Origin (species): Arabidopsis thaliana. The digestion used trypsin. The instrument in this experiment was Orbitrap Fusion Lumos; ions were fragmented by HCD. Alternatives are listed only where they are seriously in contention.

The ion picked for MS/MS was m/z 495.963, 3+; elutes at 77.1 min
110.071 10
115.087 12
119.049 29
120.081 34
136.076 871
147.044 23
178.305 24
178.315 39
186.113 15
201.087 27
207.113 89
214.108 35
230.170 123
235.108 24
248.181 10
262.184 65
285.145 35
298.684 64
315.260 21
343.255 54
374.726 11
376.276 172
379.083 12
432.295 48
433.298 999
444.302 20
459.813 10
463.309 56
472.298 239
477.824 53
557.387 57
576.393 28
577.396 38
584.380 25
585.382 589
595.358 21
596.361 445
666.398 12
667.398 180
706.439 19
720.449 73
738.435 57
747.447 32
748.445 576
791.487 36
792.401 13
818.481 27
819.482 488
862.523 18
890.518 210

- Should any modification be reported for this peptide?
  Yes, specifically a TMT 6/10/11-plex tag on the N-terminus and a TMT 6/10/11-plex tag on K9.

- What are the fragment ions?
  433.298 is y2, 136.076 is Y immonium, 585.382 is b3, 748.445 is b4, 819.482 is b5, 596.361 is y3, 472.298 is b2, 890.518 is b6, 667.398 is y4, 376.276 is y1, 230.170 is tag ion, 207.113 is int YA-CO, 720.449 is a4, 298.684 is y3++, 738.435 is y5, 557.387 is a3, 343.255 is b1, 791.487 is a5, 235.108 is int YA, 315.260 is a1, 444.302 is a2, 862.523 is a6

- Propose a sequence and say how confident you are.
  #1 [+229.1629]-IELYAAYGK[+229.1629]: 99%

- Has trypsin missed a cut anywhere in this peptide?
  No, none.